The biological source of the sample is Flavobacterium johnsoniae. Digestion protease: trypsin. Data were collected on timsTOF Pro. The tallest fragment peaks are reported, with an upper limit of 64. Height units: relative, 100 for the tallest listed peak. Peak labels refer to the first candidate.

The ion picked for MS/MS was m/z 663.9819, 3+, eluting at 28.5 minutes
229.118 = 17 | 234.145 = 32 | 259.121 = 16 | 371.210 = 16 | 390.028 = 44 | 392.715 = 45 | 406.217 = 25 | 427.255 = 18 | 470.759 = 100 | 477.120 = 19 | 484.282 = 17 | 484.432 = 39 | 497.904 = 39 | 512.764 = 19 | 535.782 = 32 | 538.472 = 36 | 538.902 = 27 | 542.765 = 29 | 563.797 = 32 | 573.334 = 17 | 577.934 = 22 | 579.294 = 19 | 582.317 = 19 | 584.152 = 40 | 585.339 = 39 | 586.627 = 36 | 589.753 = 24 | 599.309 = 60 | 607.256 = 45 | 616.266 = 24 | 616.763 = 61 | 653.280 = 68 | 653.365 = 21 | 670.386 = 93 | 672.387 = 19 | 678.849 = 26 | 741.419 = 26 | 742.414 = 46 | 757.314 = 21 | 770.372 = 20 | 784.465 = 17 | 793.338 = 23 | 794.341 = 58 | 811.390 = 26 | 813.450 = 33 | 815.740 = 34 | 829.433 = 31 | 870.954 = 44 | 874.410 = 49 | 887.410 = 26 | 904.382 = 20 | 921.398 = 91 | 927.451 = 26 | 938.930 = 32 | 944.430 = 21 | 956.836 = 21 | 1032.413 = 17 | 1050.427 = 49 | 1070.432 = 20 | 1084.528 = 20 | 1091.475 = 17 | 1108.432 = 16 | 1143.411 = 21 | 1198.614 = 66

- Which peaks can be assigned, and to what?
  b9++ at 470.76, b6 at 670.39, y7 at 921.40, y10-NH3++ at 616.76, b11++ at 599.31, y15++ at 874.41, y8 at 1050.43, y5 at 607.26, y16++ at 938.93, y2 at 234.15, b7 at 741.42, y10-H2O++ at 616.27, y9++ at 589.75, y6 at 793.34, y7-NH3 at 904.38, b5-NH3 at 582.32, y8-H2O at 1032.41, b7++ at 371.21

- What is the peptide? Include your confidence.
  IEKDLAAAQEQWEEDSK
Chance of being right: 0.99

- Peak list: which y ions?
  y2, y5, y6, y7, y8, y9, y15 and y16.

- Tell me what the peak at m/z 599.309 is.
  The annotation at m/z 599.309 is b11++, which stands for the first 11 residues (IEKDLAAAQEQ), charge 2+.